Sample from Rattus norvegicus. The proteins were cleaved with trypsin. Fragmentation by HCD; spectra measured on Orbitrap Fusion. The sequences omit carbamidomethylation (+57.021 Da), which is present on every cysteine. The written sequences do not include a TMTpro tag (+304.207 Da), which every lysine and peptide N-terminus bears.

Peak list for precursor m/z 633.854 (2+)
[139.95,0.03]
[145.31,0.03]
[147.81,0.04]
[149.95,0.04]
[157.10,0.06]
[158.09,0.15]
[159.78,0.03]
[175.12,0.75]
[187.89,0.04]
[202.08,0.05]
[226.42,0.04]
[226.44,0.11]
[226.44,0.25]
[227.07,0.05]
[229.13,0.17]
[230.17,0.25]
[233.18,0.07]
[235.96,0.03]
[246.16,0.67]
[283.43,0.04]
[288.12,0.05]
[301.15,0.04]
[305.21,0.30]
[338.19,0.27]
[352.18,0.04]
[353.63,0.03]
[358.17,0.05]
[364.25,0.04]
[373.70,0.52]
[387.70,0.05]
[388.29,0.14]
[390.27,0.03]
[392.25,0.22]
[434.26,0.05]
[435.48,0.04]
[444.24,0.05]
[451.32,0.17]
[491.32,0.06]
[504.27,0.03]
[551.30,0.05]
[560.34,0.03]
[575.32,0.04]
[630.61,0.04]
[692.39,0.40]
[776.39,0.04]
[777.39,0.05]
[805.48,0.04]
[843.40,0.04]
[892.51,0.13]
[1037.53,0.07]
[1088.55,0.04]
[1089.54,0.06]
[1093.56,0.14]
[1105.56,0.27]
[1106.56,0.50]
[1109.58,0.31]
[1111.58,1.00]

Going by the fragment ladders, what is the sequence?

Since the precursor at m/z 633.854 has charge 2+, its neutral mass is 1265.693 Da.

Reading the y ions from the C-terminus, with water plus a proton (19.018) as the start:
y1 175.12: +156.10 = R
y2 246.16: +71.04 = A
y? 575.32: +329.16 = a gap that this step does not resolve
y? 776.39: +201.07 = perhaps N + S (order unknown)
Remainder from the last y ion to MH+: 490.31 = perhaps S + V, after taking off the terminal +304.21 (order unknown)

Reading the b ions from the N-terminus, with a proton (1.007) as the start:
b1 392.25: +391.24 = S with the terminal +304.21
b2 491.32: +99.07 = V
b4 692.39: +201.07 = perhaps N + S (order unknown)
b5 805.48: +113.09 = L/I
b6 892.51: +87.03 = S
Taking water and the last b ion from MH+ leaves 356.18 = a gap that this step does not resolve

Given the precursor mass, the b ion at 892.51 and the y ion at 246.16 break bonds that are 129.04 apart: E

What the steps support is SV[gap 201.07]LSEAR; they leave the rest open. L = Leu or Ile.

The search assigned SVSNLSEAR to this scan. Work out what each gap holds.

SN weighs 201.075, for the gap of 201.07.
The peptide's calculated mass is 1265.690 Da.

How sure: confident
Peak labels:
158.09	y1-NH3
175.12	y1
229.13	y2-NH3
246.16	y2
288.12	internal-SEA
301.15	internal-VSN
305.21	intact tag
358.17	y3-NH3
364.25	a1
392.25	b1
491.32	b2
560.34	b3-H2O
575.32	y5
692.39	b4
776.39	y7
805.48	b5
892.51	b6